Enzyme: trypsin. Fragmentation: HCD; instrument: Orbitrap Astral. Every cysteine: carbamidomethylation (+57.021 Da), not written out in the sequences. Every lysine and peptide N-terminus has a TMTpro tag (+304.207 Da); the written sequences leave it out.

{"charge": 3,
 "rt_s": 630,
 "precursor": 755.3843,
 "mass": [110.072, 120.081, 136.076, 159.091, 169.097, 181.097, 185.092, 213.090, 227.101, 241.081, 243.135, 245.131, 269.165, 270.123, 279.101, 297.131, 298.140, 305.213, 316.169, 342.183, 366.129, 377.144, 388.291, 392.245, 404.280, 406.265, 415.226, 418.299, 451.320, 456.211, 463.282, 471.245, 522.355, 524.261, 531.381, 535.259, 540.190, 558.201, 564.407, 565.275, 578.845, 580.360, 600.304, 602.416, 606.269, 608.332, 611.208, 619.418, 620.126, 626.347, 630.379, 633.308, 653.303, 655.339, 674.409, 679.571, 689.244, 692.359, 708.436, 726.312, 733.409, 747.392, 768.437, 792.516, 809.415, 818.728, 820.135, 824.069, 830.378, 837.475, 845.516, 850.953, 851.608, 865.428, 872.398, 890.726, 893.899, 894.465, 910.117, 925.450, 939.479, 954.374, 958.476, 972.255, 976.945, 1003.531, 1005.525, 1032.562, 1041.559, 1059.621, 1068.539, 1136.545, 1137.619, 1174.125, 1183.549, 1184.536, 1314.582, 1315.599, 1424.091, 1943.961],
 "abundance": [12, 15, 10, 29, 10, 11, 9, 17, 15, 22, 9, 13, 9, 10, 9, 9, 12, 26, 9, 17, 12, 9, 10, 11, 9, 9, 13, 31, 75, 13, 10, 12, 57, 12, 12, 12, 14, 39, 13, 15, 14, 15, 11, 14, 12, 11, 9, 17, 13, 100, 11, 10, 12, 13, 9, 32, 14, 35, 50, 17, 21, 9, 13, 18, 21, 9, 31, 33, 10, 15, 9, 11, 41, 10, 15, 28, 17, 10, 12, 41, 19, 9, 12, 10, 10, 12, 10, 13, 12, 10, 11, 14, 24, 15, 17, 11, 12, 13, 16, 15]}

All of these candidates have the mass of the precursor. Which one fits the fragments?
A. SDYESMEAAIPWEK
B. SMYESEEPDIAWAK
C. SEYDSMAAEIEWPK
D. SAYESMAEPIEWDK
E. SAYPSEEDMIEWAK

Candidate E, SAYPSEEDMIEWAK.

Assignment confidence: 99%
Identified fragments: 626.347 is b3 | 451.320 is y1 | 522.355 is y2 | 708.436 is y3 | 558.201 is internal PSEED | 159.091 is imm(W) | 305.213 is tag ion | 939.479 is b6 | 1183.549 is b8 | 837.475 is y4 | 689.244 is internal PSEEDM | 1314.582 is b9 | 608.332 is b3-H2O | 392.245 is b1 | 136.076 is imm(Y) | 463.282 is b2